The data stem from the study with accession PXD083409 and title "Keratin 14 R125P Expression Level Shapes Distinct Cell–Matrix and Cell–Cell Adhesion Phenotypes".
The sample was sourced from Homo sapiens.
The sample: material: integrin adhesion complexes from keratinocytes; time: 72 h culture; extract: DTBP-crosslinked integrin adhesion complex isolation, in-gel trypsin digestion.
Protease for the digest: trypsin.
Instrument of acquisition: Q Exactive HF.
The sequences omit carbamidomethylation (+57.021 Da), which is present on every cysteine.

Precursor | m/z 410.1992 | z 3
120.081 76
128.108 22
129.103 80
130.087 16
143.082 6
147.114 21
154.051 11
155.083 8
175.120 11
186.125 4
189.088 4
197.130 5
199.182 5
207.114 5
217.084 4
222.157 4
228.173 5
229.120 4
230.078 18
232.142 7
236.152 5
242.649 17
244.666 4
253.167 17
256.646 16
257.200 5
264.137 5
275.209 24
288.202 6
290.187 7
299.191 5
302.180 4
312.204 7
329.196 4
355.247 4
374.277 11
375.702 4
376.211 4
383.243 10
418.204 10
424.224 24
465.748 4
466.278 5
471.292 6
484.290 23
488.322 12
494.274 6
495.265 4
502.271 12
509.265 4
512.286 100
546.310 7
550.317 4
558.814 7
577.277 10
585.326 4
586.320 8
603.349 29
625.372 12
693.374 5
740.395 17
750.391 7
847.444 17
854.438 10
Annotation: 175.120 (y1), 232.142 (y2), 418.204 (y4), 546.310 (y5), 693.374 (y6), 750.391 (y7), 375.702 (y7(2+)), 847.444 (y8), 424.224 (y8(2+)), 207.114 (a2), 120.081 (immonium F)
Top candidate: FSM[+15.9949]PGFKGEGR 99%
Molecular formula: C54H81N15O16S; Share of listed intensity explained: 21%; Protein: Neuroblast differentiation-associated protein AHNAK (AHNAK, Q09666); Residues: 1262-1272; Protein's organism: Homo sapiens; Stretches of unproven order: F1-M3, G8-E9